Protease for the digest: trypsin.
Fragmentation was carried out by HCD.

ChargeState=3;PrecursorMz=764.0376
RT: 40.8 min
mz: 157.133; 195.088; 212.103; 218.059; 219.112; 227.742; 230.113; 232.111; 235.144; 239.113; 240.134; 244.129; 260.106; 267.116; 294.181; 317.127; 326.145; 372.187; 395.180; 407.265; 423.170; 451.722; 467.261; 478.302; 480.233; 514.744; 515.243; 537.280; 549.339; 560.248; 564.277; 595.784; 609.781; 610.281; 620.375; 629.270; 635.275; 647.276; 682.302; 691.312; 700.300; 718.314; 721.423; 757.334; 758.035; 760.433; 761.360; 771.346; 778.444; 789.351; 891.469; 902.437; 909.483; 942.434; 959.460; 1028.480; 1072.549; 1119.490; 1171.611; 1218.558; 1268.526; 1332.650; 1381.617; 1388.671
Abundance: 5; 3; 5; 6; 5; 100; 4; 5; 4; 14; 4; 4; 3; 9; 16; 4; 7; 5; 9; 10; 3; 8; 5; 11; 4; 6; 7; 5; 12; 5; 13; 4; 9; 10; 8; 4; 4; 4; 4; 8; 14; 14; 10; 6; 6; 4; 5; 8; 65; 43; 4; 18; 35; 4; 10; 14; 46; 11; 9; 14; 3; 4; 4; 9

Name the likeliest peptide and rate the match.
  THSYGTAAIGC(cam)VYMGTAAALFK: 99%

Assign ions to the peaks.
294.181 → y2
407.265 → y3
478.302 → y4
549.339 → y5
620.375 → y6
721.423 → y7
778.444 → y8
909.483 → y9
1072.549 → y10
1171.611 → y11
1388.671 → y13
239.113 → b2
326.145 → b3
647.276 → b6
718.314 → b7
789.351 → b8
395.180 → b8^2+
902.437 → b9
451.722 → b9^2+
959.460 → b10
480.233 → b10^2+
1119.490 → b11
560.248 → b11^2+
1218.558 → b12
609.781 → b12^2+
1381.617 → b13
691.312 → b13^2+
760.433 → y8-18
891.469 → y9-18
629.270 → b6-18
700.300 → b7-18
771.346 → b8-18
682.302 → b13-18^2+
761.360 → a8
758.035 → prec-18^3+
212.103 → int GTA-18
218.059 → int GC(cam)
230.113 → int GTA
232.111 → int C(cam)V-28
244.129 → int TAA
260.106 → int C(cam)V
317.127 → int GC(cam)V
423.170 → int C(cam)VY
610.281 → b12^2+ M+1